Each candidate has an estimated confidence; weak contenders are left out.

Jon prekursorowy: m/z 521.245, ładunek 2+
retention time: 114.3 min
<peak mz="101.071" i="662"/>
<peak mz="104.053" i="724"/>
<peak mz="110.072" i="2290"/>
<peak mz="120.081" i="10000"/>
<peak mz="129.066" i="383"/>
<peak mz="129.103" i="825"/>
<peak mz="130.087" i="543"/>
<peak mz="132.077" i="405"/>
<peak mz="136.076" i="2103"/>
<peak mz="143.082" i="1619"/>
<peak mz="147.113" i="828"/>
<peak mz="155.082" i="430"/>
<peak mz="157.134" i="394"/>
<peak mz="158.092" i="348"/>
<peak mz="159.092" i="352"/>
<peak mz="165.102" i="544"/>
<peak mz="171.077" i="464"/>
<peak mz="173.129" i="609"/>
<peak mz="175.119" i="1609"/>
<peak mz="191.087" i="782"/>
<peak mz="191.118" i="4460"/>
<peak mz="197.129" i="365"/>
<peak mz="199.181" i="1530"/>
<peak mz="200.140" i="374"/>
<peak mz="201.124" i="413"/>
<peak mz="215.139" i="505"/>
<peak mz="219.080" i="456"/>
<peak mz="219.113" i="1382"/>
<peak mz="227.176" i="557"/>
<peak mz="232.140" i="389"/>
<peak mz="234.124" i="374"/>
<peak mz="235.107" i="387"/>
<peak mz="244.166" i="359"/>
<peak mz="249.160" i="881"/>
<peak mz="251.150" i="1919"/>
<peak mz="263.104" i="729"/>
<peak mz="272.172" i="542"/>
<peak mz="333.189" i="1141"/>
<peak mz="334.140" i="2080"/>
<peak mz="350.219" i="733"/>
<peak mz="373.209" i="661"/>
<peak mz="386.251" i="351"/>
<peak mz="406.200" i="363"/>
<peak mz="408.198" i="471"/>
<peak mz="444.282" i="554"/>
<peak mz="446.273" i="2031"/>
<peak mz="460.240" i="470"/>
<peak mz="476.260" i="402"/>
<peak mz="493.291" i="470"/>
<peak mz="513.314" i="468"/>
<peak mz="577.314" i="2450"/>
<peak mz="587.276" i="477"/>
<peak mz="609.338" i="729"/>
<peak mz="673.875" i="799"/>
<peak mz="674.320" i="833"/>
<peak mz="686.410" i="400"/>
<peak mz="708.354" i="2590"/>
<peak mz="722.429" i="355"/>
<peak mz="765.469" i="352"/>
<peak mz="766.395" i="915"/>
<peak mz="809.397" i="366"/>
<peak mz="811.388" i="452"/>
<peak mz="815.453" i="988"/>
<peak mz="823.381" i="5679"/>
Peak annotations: {"175.119": "y1", "232.140": "y2", "333.189": "y3", "446.273": "y4", "577.314": "y5", "708.354": "y6", "823.381": "y7", "219.113": "b2", "334.140": "b3", "158.092": "y1-NH3", "191.118": "a2", "197.129": "int LT-H2O", "215.139": "int LT", "235.107": "int FD-CO", "263.104": "int FD", "104.053": "Imm-M", "120.081": "Imm-F"}
Peptide: AFDMMLTGR
P(correct): 99%
PTMs: none; Formula: C44H72N12O13S2; Calculated mass: 1040.4783 Da; Explained intensity: 53%; Cleavages seen: 7 of 8; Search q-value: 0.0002; Neutral mass: 1040.475 Da; Termini: one end was not made by the enzyme

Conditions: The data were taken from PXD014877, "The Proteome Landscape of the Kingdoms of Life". Sample details: organism: Gallus gallus; fraction: high-pH fraction 7. The peptides come from proteins digested with trypsin. MS/MS on Q Exactive, fragmentation by HCD.